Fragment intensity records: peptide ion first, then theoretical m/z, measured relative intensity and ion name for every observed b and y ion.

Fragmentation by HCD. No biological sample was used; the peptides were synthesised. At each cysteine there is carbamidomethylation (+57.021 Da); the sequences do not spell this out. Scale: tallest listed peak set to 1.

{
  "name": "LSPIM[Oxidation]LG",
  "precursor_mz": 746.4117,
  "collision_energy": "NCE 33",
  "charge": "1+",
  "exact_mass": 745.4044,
  "peakList": [[189.123,0.02,"y2"],[201.123,0.03,"b2"],[298.176,0.12,"b3"],[336.159,0.91,"y3"],[411.260,0.11,"b4"],[449.243,0.08,"y4"],[546.296,1.00,"y5"],[558.296,0.23,"b5"],[633.328,0.12,"y6"],[671.380,0.05,"b6"]]
}

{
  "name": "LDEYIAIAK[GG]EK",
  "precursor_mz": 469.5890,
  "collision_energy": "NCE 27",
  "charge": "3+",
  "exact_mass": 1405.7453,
  "peakList": [[147.113,0.02,"y1"],[229.118,0.10,"b2"],[276.155,0.07,"y2"],[295.169,0.05,"y4(2+)"],[351.711,0.08,"y5(2+)"],[358.161,0.13,"b3"],[387.229,0.02,"y6(2+)"],[518.293,0.32,"y3"],[521.224,0.30,"b4"],[589.330,1.00,"y4"],[634.308,0.14,"b5"],[702.414,0.37,"y5"],[705.345,0.20,"b6"],[773.452,0.26,"y6"],[818.429,0.02,"b7"],[886.536,0.06,"y7"],[1049.599,0.01,"y8"]]
}

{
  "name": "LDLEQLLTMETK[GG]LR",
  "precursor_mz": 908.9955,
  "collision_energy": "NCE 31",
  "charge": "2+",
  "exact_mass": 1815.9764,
  "peakList": [[175.119,0.07,"y1"],[229.118,0.08,"b2"],[288.203,0.06,"y2"],[342.202,0.13,"b3"],[471.245,0.11,"b4"],[530.341,0.06,"y3"],[553.305,0.01,"y8(2+)"],[599.304,0.25,"b5"],[609.847,0.01,"y9(2+)"],[631.389,0.13,"y4"],[673.877,0.01,"y10(2+)"],[712.388,0.22,"b6"],[738.398,0.01,"y11(2+)"],[760.431,0.25,"y5"],[794.940,0.02,"y12(2+)"],[825.472,0.06,"b7"],[852.453,0.02,"y13(2+)"],[891.472,0.41,"y6"],[992.519,1.00,"y7"],[1057.560,0.01,"b9"],[1105.603,0.83,"y8"],[1218.688,0.35,"y9"],[1346.746,0.18,"y10"],[1475.789,0.07,"y11"]]
}

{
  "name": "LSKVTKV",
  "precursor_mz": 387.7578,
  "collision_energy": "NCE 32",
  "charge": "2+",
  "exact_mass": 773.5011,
  "peakList": [[118.086,0.20,"y1"],[201.123,0.18,"b2"],[246.181,0.44,"y2"],[287.700,0.06,"y5(2+)"],[329.218,0.23,"b3"],[331.216,0.16,"y6(2+)"],[347.229,0.06,"y3"],[428.287,0.05,"b4"],[446.297,0.37,"y4"],[529.334,0.05,"b5"],[574.392,0.33,"y5"],[657.429,0.04,"b6"],[661.424,1.00,"y6"]]
}

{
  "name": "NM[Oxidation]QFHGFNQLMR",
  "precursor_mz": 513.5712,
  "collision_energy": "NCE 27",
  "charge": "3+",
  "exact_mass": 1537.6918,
  "peakList": [[175.119,0.29,"y1"],[262.086,0.46,"b2"],[306.159,0.68,"y2"],[331.176,0.06,"y5(2+)"],[337.639,0.10,"b5(2+)"],[366.150,0.07,"b6(2+)"],[390.144,0.04,"b3"],[404.710,0.03,"y6(2+)"],[419.243,0.90,"y3"],[433.221,0.03,"y7(2+)"],[439.684,0.03,"b7(2+)"],[496.706,0.06,"b8(2+)"],[501.751,0.72,"y8(2+)"],[537.213,0.04,"b4"],[547.302,0.52,"y4"],[560.735,0.09,"b9(2+)"],[575.285,1.00,"y9(2+)"],[639.314,0.93,"y10(2+)"],[661.345,0.67,"y5"],[674.271,0.04,"b5"],[712.832,0.68,"y11(2+)"],[808.413,0.19,"y6"],[865.435,0.62,"y7"],[878.361,0.04,"b7"],[992.404,0.04,"b8"],[1002.494,0.17,"y8"]]
}